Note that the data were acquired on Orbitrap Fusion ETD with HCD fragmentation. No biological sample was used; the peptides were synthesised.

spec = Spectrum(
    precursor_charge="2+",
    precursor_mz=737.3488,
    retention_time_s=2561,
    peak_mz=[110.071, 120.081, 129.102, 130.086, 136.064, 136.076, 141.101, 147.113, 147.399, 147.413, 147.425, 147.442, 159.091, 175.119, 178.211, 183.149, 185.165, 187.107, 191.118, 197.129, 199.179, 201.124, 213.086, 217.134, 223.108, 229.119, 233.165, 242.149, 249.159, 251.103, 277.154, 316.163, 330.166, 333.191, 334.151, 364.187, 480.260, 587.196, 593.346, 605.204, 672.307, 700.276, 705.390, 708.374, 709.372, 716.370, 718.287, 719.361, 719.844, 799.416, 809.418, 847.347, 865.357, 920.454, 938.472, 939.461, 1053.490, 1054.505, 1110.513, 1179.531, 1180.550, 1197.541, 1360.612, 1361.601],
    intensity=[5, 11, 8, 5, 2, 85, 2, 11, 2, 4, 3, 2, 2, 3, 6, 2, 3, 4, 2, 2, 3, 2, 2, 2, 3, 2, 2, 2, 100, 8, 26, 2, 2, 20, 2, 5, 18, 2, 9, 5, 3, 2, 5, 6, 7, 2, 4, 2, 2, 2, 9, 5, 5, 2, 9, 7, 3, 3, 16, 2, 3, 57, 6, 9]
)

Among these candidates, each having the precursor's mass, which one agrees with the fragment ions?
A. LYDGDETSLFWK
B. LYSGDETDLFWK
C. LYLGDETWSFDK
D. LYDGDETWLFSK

Answer: B, LYSGDETDLFWK. Tally of matched b and y ions: 7 for A, 13 for B, 4 for C and 4 for D.

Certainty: 0.99
Fragment assignments:
- y1, 147.113
- y2, 333.191
- y3, 480.260
- y4, 593.346
- y5, 708.374
- y6, 809.418
- y7, 938.472
- y8, 1053.490
- y9, 1110.513
- y10, 1197.541
- y11, 1360.612
- b2, 277.154
- b3, 364.187
- y1-H2O, 129.102
- y1-NH3, 130.086
- y2-NH3, 316.163
- y7-H2O, 920.454
- y10-H2O, 1179.531
- a2, 249.159
- int DL-CO, 201.124
- int YS-CO, 223.108
- int DL, 229.119
- int YS, 251.103
- int TDL, 330.166
- int FW, 334.151
- immonium F, 120.081
- immonium Y, 136.076
- immonium W, 159.091
- y7 M+1, 939.461
- y8 M+1, 1054.505
- y10-H2O M+1, 1180.550
- y11 M+1, 1361.601